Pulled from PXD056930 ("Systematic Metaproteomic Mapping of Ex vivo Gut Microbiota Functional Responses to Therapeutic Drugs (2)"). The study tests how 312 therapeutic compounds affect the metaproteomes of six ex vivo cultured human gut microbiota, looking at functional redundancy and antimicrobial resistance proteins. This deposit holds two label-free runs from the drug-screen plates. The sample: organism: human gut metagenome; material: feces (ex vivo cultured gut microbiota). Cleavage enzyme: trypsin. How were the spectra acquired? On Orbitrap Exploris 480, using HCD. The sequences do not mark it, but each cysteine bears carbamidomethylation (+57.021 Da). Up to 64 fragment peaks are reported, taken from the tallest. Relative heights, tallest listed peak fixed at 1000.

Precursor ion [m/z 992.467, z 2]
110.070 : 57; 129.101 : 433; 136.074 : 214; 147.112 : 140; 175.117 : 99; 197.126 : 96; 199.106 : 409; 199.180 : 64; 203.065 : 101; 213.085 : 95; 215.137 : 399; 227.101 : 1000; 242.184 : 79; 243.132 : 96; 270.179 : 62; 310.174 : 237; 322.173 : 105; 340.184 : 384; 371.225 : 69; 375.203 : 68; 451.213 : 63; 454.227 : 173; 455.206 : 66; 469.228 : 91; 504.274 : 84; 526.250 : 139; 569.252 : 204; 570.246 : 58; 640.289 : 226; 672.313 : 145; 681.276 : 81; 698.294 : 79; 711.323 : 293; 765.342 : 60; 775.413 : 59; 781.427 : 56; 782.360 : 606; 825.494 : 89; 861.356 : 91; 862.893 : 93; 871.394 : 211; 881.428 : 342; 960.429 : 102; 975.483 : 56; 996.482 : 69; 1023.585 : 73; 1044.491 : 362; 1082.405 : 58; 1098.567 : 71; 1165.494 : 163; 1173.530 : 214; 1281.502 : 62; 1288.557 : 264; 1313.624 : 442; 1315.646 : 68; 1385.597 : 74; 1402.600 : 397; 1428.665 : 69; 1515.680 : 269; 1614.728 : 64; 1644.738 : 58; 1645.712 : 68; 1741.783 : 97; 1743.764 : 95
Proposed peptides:
1) ELPELNDEYVAANSEYK (prob. 99%)
Mods: none | Monoisotopic mass: 1982.9109 Da | Residues whose order the peaks leave open: E1-L2, S14-E15
Identified fragments: 227.101 internal PE, 782.360 y7, 129.101 y1-H2O, 199.106 internal PE-CO, 215.137 a2, 1402.600 y12, 340.184 b3, 1044.491 y9, 881.428 y8, 711.323 y6, 1515.680 y13, 1288.557 y11, 310.174 y2, 640.289 y5, 1173.530 y10, 136.074 immonium Y, 871.394 y15 2+, 569.252 internal PELND, 454.227 internal PELN, 147.112 y1, 526.250 y4, 322.173 b3-H2O, 1741.783 y15, 243.132 b2, 469.228 b4, 698.294 internal PELNDE, 451.213 b4-H2O, 765.342 y7-NH3, 1644.738 y14
Probably mixed in: LKEGEDPGYTLYDLSER [z=2] - 175.117 y1, 242.184 b2, 371.225 b3, 504.274 y4, 672.313 b6, 1313.624 y11, 1743.764 y15